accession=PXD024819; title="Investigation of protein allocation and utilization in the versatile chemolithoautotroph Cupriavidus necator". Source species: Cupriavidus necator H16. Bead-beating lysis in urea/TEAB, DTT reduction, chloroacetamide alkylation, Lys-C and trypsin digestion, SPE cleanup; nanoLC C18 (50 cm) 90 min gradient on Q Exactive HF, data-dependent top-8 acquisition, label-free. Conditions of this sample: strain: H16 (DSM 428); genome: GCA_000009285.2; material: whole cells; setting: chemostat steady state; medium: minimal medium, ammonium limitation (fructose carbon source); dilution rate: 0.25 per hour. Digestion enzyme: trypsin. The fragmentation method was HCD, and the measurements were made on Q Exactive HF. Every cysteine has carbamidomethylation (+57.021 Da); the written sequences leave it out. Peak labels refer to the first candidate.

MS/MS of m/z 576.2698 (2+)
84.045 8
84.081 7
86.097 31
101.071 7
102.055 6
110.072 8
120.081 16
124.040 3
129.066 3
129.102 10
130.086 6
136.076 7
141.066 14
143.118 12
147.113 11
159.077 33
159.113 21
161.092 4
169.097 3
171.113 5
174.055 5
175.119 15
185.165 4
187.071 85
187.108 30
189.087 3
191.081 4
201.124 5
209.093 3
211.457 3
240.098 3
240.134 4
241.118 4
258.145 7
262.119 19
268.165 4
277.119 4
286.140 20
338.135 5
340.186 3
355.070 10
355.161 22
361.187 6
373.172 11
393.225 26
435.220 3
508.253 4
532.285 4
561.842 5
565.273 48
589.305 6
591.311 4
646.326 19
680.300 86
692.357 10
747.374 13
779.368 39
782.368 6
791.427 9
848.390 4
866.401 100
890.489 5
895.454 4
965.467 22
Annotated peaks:
175.119,y1+ +R
393.225,y3+ +AF
508.253,y4+ +D
565.273,y5+ +G
680.300,y6+ +D
779.368,y7+ +V
866.401,y8+ +S
965.467,y9+ +V
187.071,b2+ +GE
286.140,b3+ +V
373.172,b4+ +S
848.390,y8-H2O+
355.161,b4-H2O+
159.077,a2+
258.145,a3+
159.113,internal VS-CO
169.097,internal VS-H2O
187.108,internal VS
84.045,Imm-E-H2O
102.055,Imm-E
120.081,Imm-F
Putative peptide: GEVSVDGDAFR, firm
Mods: none | Formula: C48H74N14O19 | Monoisotopic mass: 1150.5255 Da | Intensity explained: 67% | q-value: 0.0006 | Observed mass: 1150.525 Da | Termini: one end was not made by the enzyme